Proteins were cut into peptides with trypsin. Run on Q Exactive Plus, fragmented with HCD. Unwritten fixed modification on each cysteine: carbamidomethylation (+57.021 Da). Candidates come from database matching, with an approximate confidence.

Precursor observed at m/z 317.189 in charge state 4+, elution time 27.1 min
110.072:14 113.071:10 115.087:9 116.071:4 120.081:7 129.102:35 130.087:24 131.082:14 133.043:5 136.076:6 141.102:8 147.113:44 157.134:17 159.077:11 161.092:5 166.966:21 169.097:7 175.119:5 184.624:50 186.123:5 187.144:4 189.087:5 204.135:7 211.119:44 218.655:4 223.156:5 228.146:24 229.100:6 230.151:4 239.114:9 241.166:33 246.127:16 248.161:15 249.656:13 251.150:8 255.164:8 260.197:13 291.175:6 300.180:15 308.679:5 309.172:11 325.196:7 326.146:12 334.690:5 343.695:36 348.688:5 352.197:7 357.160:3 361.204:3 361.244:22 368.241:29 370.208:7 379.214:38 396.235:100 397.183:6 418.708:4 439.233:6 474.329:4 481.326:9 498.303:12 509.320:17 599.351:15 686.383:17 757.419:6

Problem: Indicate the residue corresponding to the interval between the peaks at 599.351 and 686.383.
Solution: The match is serine (S): gap 87.032, residue mass 87.032.

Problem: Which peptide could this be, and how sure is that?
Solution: {"ARPALASTHITK": "99%"}

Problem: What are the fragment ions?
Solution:
147.113  y1
248.161  y2
361.244  y3
498.303  y4
249.656  y4 2+
599.351  y5
300.180  y5 2+
686.383  y6
343.695  y6 2+
757.419  y7
379.214  y7 2+
228.146  b2
325.196  b3
396.235  b4
509.320  b5
255.164  b5 2+
129.102  y1-H2O
130.087  y1-NH3
230.151  y2-H2O
116.071  y2-NH3 2+
291.175  y5-H2O 2+
334.690  y6-H2O 2+
370.208  y7-H2O 2+
211.119  b2-NH3
368.241  a4
481.326  a5
131.082  int AS-CO
141.102  int PA-CO
159.077  int AS
161.092  int ST-CO
169.097  int PA
189.087  int ST
223.156  int HI-CO
239.114  int TH
251.150  int HI
326.146  int STH
352.197  int THI
397.183  int ASTH
439.233  int STHI
110.072  Imm-H

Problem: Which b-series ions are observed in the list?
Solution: b2, b3, b4 and b5.

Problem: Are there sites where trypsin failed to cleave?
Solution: Zero.